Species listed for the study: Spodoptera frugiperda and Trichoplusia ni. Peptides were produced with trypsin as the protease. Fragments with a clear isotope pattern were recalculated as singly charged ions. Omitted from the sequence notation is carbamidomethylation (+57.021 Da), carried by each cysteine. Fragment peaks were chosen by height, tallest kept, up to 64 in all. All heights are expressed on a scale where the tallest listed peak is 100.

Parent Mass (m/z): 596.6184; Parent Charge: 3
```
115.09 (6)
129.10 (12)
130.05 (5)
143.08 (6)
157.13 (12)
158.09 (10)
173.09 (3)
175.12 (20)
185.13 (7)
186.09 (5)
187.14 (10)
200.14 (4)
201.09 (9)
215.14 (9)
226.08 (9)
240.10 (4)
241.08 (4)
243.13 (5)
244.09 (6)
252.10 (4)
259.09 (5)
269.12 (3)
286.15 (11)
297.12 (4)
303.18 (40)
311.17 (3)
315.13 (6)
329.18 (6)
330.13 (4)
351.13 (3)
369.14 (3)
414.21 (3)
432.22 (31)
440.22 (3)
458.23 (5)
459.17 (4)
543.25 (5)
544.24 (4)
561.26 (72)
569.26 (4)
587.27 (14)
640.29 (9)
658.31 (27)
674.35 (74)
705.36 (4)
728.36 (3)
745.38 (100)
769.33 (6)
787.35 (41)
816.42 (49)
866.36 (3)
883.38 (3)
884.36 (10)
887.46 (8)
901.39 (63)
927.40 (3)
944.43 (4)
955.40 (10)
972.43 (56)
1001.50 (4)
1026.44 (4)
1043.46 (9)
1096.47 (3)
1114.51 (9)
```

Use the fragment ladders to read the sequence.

The precursor at m/z 596.6184, charge 3+, has a neutral mass of 1786.833 Da.

In the y series, reading runs from the C-terminus and begins at water plus a proton (19.018):
y1 175.12: +156.10 = R
y2 303.18: +128.06 = Q
y3 432.22: +129.04 = E
y4 561.26: +129.04 = E
y5 674.35: +113.09 = L/I
y6 745.38: +71.03 = A
y7 816.42: +71.04 = A
y8 887.46: +71.04 = A
y9 1001.50: +114.04 = N
Taking the last y ion from MH+ leaves 786.34 = a gap of unknown composition

b ions read from the N-terminal end; the starting point is a proton (1.007):
b2 200.14: +199.13 = tentatively A + K, order unknown
b3 329.18: +129.04 = E
b4 458.23: +129.05 = E
b5 587.27: +129.04 = E
b6 658.31: +71.04 = A
b7 787.35: +129.04 = E
b8 901.39: +114.04 = N
b9 972.43: +71.04 = A
b10 1043.46: +71.03 = A
b11 1114.51: +71.05 = A

Result: {199.13}EEEAENAAALEEQR, incomplete where a mass is shown. Read L as L or I.

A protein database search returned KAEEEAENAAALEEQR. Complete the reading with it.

199.13 Da is KA, whose residues add up to 199.132.
The peptide's calculated mass is 1786.833 Da.

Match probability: 0.99
Peak labels:
175.12 → y1
303.18 → y2
432.22 → y3
561.26 → y4
674.35 → y5
745.38 → y6
816.42 → y7
887.46 → y8
1001.50 → y9
200.14 → b2
329.18 → b3
458.23 → b4
587.27 → b5
658.31 → b6
787.35 → b7
901.39 → b8
972.43 → b9
1043.46 → b10
1114.51 → b11
158.09 → y1-NH3
286.15 → y2-NH3
414.21 → y3-H2O
543.25 → y4-H2O
728.36 → y6-NH3
311.17 → b3-H2O
440.22 → b4-H2O
569.26 → b5-H2O
640.29 → b6-H2O
769.33 → b7-H2O
883.38 → b8-H2O
884.36 → b8-NH3
955.40 → b9-NH3
1026.44 → b10-NH3
944.43 → a9
115.09 → int. AA-CO
143.08 → int. AA
157.13 → int. AL-CO
173.09 → int. AE-CO
185.13 → int. AL
186.09 → int. NA
201.09 → int. AE
215.14 → int. LE-CO
226.08 → int. EN-H2O
241.08 → int. EE-H2O
243.13 → int. LE
244.09 → int. EN
259.09 → int. EE
297.12 → int. AEN-H2O
315.13 → int. AEN
330.13 → int. AEE
459.17 → int. AEEE